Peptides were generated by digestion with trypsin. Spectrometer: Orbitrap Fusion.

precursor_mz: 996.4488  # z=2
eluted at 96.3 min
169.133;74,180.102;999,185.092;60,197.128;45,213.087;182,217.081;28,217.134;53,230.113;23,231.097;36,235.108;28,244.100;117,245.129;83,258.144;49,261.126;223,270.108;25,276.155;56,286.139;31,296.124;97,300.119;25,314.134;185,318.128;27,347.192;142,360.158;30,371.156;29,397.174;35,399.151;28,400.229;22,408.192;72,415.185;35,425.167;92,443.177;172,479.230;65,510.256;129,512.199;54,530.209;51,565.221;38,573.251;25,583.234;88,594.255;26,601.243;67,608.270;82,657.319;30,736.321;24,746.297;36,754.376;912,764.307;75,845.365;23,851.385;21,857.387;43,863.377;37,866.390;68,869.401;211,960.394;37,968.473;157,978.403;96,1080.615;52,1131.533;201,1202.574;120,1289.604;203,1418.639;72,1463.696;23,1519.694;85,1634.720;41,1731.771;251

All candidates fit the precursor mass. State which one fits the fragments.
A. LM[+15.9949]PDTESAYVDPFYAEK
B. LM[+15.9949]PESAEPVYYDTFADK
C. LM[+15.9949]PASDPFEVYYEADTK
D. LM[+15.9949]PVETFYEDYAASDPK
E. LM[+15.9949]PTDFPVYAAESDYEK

A, peptide LM[+15.9949]PDTESAYVDPFYAEK. b and y ions matched in the spectrum: 16 for A, 5 for B, 4 for C, 4 for D and 6 for E.

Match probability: 99%
Assigned peaks: 185.09 (int. PD-CO), 197.13 (b2-CH4SO), 213.09 (int. PD), 217.08 (int. DT), 217.13 (int. PF-CO), 231.10 (int. TE), 235.11 (int. AY), 245.13 (int. PF), 258.14 (y2-H2O), 261.13 (b2), 276.16 (y2), 296.12 (int. PDT-H2O), 300.12 (int. TES-H2O), 314.13 (int. PDT), 318.13 (int. TES), 347.19 (y3), 360.16 (int. DPF), 408.19 (int. PFY), 443.18 (int. PDTE), 479.23 (int. PFYA), 510.26 (y4), 530.21 (int. PDTES), 601.24 (int. PDTESA), 608.27 (int. PFYAE), 657.32 (y5), 754.38 (y6), 851.39 (y7-H2O), 857.39 (y15-H2O^2), 866.39 (y15^2), 869.40 (y7), 968.47 (y8), 1131.53 (y9), 1202.57 (y10), 1289.60 (y11), 1418.64 (y12), 1519.69 (y13), 1634.72 (y14), 1731.77 (y15)